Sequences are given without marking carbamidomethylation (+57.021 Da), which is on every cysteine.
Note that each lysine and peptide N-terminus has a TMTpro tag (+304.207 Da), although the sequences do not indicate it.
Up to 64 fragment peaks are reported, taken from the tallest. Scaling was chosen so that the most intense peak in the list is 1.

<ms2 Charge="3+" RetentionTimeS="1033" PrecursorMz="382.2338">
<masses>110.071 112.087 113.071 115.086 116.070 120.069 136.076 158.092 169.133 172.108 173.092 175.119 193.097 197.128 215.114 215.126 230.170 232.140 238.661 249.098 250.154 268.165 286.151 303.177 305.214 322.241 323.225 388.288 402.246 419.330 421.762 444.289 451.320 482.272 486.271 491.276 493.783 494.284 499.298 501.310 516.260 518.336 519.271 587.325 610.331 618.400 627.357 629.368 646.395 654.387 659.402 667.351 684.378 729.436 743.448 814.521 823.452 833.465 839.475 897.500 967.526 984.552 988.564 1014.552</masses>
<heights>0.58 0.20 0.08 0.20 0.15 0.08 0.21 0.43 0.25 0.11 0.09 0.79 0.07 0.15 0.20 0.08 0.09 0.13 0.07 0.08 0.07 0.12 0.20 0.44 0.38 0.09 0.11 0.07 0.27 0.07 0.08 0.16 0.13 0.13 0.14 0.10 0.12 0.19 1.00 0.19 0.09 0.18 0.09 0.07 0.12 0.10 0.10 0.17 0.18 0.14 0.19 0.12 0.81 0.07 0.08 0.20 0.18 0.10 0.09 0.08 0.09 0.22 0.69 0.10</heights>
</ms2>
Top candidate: RGQPVAGR
Posterior probability: 99%
Modified residues: only the fixed ones
Precursor mass error: -0.1 ppm
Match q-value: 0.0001
From protein: mRNA-capping enzyme (Rngtt, O55236)
Order not fixed by the main ion series: none
Assigned peaks: 112.087 = immonium R-NH3, 158.092 = y1-NH3, 169.133 = internal PV-CO, 175.119 = y1, 197.128 = internal PV, 215.114 = y2-NH3, 232.140 = y2, 250.154 = y5^2, 268.165 = internal PVA, 286.151 = y3-NH3, 303.177 = y3, 305.214 = tag ion, 402.246 = y4, 421.762 = b5^2, 482.272 = y5-NH3, 499.298 = y5, 501.310 = b2-NH3, 518.336 = b2, 610.331 = y6-NH3, 618.400 = a3, 627.357 = y6, 629.368 = b3-NH3, 646.395 = b3, 667.351 = y7-NH3, 684.378 = y7, 743.448 = b4

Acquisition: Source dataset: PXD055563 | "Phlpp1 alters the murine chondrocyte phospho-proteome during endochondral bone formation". The specimen is from Mus musculus. Sample details: material: chondrocytes; extract: total protein (unenriched); fraction: 07. Protease for the digest: trypsin. Instrument used: Orbitrap Fusion Lumos.